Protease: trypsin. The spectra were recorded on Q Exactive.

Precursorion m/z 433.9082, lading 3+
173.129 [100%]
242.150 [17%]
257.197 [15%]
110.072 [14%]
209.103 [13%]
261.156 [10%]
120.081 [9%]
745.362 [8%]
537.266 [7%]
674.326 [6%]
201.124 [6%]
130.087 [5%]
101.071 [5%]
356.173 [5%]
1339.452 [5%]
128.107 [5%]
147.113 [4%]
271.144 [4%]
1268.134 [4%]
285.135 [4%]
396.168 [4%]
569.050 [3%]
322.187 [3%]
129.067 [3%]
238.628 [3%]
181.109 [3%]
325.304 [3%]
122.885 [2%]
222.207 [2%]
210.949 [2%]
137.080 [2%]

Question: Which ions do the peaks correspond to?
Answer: int GA-CO (101.071); immonium H (110.072); immonium F (120.081); int GA (129.067); y1-NH3 (130.087); y1 (147.113); a2 (173.129); int AH-CO (181.109); b2 (201.124); int AH (209.103); int LGA (242.150); y2 (261.156); int HF (285.135); int LAH (322.187); int AHF (356.173); y4 (537.266); y5 (674.326); y6 (745.362)

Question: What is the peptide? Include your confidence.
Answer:
1. SLGALLAHFENK (0.99)

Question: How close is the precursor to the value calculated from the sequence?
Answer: The error is +3.4 ppm, given a calculated m/z of 433.9067.

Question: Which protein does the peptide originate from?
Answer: Glucose-6-phosphate isomerase (pgi, S6A839, Treponema pedis), residues 468 to 479.

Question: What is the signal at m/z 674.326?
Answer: The m/z 674.326 peak is y5, meaning the last 5 residues (HFENK), charge 1+.

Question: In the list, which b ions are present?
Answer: b2.